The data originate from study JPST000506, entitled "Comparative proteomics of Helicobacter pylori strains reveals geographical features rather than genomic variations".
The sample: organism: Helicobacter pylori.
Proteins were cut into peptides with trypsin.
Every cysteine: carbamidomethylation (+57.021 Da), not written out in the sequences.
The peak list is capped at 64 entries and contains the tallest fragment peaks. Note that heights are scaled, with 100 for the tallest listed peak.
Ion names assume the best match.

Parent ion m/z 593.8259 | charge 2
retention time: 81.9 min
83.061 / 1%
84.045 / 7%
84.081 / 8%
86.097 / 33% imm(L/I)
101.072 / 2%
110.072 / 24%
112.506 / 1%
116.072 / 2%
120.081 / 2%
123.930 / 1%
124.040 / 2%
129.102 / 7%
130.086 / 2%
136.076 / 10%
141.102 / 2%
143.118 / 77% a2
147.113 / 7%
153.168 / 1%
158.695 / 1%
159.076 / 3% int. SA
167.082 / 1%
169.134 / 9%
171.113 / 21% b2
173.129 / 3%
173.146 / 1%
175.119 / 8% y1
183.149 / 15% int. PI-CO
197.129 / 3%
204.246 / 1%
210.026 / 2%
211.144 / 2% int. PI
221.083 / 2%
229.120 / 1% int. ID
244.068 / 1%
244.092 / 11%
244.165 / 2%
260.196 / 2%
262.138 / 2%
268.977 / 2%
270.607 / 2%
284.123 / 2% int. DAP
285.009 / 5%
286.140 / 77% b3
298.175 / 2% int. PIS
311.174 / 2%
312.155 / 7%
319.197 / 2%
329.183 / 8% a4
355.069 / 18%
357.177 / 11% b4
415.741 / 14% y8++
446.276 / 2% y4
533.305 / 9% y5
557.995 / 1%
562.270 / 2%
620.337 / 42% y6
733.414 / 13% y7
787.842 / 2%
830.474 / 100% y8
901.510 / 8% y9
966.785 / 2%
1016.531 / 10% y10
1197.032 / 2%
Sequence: GIDAPISSSAIR
Probability correct: 99%
Not ruled out: none close
Modified residues: none | Precursor error: +1.6 ppm | Intensity explained: 73% | Cleavages seen: 8 of 11 | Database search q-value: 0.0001 | Neutral mass: 1185.637 Da | Order not shown by the fragments: G1-I2, S9-I11